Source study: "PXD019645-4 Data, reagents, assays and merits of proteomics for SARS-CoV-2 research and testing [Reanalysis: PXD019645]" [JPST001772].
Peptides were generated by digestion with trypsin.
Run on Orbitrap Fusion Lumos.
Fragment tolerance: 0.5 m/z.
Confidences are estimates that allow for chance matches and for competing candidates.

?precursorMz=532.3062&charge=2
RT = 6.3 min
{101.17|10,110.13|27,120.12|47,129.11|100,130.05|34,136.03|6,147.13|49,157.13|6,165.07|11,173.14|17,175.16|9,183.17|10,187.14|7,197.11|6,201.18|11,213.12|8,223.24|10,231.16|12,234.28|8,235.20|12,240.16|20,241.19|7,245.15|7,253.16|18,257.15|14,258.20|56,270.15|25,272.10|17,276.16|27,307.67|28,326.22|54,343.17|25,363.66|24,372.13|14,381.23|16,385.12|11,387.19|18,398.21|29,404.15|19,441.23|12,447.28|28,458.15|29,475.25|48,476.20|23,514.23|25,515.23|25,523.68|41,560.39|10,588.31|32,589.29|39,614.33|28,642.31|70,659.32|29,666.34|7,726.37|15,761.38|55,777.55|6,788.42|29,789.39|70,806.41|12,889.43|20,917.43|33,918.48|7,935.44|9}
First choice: LRQPFFQK
Estimated confidence: 90%
Other possibilities: KFSLIYHR (10%)
Elemental formula: C51H78N14O11 | Calculated mass: 1062.5974 Da | Precursor error: +0.4 ppm | Explained intensity: 39% | Bond coverage: 5 of 7 | Precursor neutral mass: 1062.598 Da
Ion assignments for the leading candidate: 147.13 y1, 666.34 y5, 270.15 b2, 398.21 b3, 642.31 b5, 789.39 b6, 917.43 b7, 129.11 y1-H2O, 257.15 y2-H2O, 404.15 y3-H2O, 253.16 b2-NH3, 381.23 b3-NH3, 614.33 a5, 889.43 a7, 523.68 p-H2O++, 120.12 Imm-F, 918.48 b7 M+1